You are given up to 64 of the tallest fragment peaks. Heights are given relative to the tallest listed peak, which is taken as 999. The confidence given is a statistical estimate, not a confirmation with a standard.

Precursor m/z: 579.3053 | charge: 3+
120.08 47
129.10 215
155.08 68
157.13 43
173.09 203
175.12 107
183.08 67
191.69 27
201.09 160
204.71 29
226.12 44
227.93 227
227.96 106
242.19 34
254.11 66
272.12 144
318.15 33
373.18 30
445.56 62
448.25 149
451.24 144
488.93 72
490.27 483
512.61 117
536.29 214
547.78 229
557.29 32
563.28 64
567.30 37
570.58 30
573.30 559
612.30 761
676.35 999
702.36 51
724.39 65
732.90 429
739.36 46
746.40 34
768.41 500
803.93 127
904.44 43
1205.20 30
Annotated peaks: y1 at 175.12; y4 at 448.25; y5 at 563.28; y8++ at 490.27; y9++ at 547.78; y10++ at 612.30; y11++ at 676.35; y12++ at 732.90; y12+++ at 488.93; y13++ at 768.41; y13+++ at 512.61; y14++ at 803.93; y14+++ at 536.29; b2 at 201.09; b3 at 272.12; b8 at 904.44; y6-NH3 at 702.36; y12-NH3++ at 724.39; b2-H2O at 183.08; b3-H2O at 254.11; b7-H2O at 739.36; a2 at 173.09; p-H2O+++ at 573.30; int LK at 242.19; int KED at 373.18; immonium F at 120.08
Candidates: {"EAALKEDFLRDTATR": 0.99}
PTMs: none; Elemental formula: C74H122N22O26; Error: +2.3 ppm; Backbone bonds with an ion: 11 of 14; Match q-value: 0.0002; Protein: SUN domain-containing protein 2 (SUN2, G5AYT8); Taxon: Heterocephalus glaber

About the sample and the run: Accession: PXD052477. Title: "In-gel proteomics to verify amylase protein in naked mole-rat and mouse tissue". Organisms in this study: Mus musculus and Heterocephalus glaber. Sample details: extract: in-gel tryptic digest. Proteins were subjected to digestion with trypsin. Instrument used: Orbitrap Exploris 480. Fragmentation used: HCD.